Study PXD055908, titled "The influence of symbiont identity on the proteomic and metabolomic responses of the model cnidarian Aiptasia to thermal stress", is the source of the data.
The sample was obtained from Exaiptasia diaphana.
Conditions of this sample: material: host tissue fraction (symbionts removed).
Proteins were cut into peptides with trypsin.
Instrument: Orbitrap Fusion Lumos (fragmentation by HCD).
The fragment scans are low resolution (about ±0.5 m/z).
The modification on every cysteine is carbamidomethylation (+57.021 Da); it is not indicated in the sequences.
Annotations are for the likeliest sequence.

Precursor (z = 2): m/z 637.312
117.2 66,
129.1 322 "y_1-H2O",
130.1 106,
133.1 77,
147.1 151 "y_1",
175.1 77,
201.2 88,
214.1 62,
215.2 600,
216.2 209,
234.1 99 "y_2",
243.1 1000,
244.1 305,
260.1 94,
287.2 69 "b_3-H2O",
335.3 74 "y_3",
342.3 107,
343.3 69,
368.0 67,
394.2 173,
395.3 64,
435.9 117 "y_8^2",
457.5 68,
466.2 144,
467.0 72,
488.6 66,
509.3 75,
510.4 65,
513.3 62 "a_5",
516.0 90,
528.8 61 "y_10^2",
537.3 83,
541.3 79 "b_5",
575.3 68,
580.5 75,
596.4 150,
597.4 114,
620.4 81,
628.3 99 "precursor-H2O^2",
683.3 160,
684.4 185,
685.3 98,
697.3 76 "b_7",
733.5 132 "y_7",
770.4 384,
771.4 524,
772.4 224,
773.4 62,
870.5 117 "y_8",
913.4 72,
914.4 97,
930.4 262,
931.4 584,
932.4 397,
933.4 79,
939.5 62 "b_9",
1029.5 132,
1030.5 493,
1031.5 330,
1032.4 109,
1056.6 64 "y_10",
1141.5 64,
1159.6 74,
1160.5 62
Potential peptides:
#1 GCSVHGVIETSK [strong]
Elemental formula: C52H88N16O19S
Calculated mass: 1272.6132 Da
Explained intensity: 15%
Backbone bonds with an ion: 7 of 11
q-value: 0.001
Measured neutral mass: 1272.609 Da
Order not fixed by the main ion series: G1-C2, S3-V4, G6-V7, I8-E9